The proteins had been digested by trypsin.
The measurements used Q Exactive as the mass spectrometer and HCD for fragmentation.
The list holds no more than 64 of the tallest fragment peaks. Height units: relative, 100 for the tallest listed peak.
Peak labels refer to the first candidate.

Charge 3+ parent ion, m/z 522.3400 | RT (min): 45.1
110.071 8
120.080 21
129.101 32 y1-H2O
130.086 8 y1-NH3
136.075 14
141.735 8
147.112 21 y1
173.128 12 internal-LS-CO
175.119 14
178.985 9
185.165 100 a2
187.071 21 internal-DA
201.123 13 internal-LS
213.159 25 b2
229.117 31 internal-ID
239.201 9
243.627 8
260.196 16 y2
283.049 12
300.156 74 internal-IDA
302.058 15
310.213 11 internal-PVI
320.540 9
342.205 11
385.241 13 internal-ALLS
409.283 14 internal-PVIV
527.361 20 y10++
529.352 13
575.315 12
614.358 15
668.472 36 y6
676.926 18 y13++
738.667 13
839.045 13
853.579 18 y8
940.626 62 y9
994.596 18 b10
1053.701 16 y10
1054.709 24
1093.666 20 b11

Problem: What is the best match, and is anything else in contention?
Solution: {"VIDALLSGKPVIVLK": "99%"}

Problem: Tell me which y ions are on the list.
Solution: y1, y2, y6, y8, y9, y10 and y13.

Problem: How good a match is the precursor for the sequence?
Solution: Compared with the calculated m/z (522.3394), the error amounts to +1.2 ppm.

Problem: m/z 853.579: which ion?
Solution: The identity of the m/z 853.579 peak is y8: the last 8 residues (GKPVIVLK), charge 1+.

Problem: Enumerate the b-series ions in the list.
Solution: b2, b10 and b11.